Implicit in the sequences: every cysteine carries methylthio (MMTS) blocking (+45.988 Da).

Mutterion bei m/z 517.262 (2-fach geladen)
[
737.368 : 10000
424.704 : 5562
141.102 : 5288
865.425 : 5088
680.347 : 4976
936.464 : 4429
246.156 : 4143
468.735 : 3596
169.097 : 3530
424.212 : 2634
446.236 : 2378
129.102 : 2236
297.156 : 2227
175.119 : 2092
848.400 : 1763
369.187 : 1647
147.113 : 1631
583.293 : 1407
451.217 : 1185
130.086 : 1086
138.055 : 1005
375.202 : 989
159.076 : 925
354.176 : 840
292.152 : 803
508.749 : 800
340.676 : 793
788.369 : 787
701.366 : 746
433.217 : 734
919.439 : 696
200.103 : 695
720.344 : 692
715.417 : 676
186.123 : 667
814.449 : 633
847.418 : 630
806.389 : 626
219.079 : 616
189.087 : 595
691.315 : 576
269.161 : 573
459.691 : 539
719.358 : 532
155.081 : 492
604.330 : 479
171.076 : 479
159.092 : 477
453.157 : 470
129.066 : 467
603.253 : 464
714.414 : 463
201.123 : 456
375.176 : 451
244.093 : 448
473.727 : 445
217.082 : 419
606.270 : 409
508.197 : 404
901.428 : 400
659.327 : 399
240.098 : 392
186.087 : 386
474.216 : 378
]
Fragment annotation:
m/z 175.12: y_1+
m/z 246.16: y_2+
m/z 375.20: y_3+
m/z 446.24: y_4+
m/z 583.29: y_5+
m/z 292.15: y_5++
m/z 680.35: y_6+
m/z 340.68: y_6++
m/z 737.37: y_7+
m/z 369.19: y_7++
m/z 865.43: y_8+
m/z 433.22: y_8++
m/z 936.46: y_9+
m/z 468.74: y_9++
m/z 169.10: b_2+
m/z 297.16: b_3+
m/z 354.18: b_4+
m/z 659.33: b_7+
m/z 788.37: b_8+
m/z 719.36: y_7-H2O+
m/z 720.34: y_7-NH3+
m/z 847.42: y_8-H2O+
m/z 848.40: y_8-NH3+
m/z 424.21: y_8-H2O++
m/z 424.70: y_8-NH3++
m/z 919.44: y_9-NH3+
m/z 141.10: a_2+
m/z 269.16: a_3+
m/z 508.75: p-NH3++
m/z 155.08: int. GP
m/z 186.09: int. QG
m/z 200.10: int. AQ
Peptide call: PAQGPHAEAR (99%)
Theoretical neutral mass: 1032.5101 Da; Cleavages seen: 9 of 9; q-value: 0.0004; Precursor neutral mass: 1032.509 Da; Order not fixed by the main ion series: none

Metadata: The sample analysed here came from Marchantia polymorpha. The digestion used trypsin. Acquisition: HCD on Orbitrap Exploris 480.